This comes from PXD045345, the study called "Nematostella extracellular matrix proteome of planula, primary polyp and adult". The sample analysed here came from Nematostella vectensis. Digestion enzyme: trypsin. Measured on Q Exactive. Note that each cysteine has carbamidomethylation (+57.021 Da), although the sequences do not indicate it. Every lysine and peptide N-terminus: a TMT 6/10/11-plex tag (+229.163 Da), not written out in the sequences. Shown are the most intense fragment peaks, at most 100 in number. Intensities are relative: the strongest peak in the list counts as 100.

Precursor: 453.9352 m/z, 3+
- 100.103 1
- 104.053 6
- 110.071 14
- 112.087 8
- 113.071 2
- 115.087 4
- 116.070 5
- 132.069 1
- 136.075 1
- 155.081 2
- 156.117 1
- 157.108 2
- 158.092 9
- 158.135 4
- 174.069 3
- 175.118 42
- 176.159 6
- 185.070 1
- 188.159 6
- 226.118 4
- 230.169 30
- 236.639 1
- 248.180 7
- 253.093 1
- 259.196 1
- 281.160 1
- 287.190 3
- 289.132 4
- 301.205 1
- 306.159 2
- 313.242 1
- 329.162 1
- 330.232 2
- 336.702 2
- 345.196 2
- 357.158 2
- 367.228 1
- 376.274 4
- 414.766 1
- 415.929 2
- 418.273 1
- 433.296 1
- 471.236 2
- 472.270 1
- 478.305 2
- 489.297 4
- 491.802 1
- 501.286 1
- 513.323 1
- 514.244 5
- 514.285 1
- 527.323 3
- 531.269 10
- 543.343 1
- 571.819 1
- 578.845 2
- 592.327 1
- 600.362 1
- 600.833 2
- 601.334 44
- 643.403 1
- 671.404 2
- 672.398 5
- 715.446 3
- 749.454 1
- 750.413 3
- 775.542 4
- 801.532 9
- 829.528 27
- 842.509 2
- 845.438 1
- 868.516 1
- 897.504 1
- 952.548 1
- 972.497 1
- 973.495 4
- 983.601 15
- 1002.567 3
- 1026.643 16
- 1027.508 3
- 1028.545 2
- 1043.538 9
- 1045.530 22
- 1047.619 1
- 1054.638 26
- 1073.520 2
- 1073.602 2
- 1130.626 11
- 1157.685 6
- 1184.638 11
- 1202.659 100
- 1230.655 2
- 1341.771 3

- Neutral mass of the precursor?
  1358.784 Da. Working: subtract the proton mass 1.00728 from the m/z, then multiply by 3.

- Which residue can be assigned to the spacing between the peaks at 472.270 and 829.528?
  Gap 357.258: lysine (K) with a TMT 6/10/11-plex tag, residue mass 357.258.

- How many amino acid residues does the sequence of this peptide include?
  The peptide is 10 residues long.

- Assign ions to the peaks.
    175.118 y1
  306.159 y2
  531.269 y5
  1002.567 y8
  1073.602 y9
  287.190 b1
  472.270 b4
  829.528 b5
  983.601 b7
  1054.638 b8
  157.108 y1-18
  158.092 y1-17
  289.132 y2-17
  514.244 y5-17
  259.196 a1
  330.232 a2
  801.532 a5
  1026.643 a8
  226.118 int PGA
  357.158 int PGAM
  543.343 int AGGK
  104.053 imm M
  112.087 imm R-17
  230.169 cleaved tag

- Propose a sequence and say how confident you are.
  GAGGKPGAMR
Estimated probability: 99%
Lower-ranked matches: none found

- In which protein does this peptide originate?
  Uncharacterized protein (NEMVEDRAFT_v1g118966, A7SHV1), residues 144 to 153.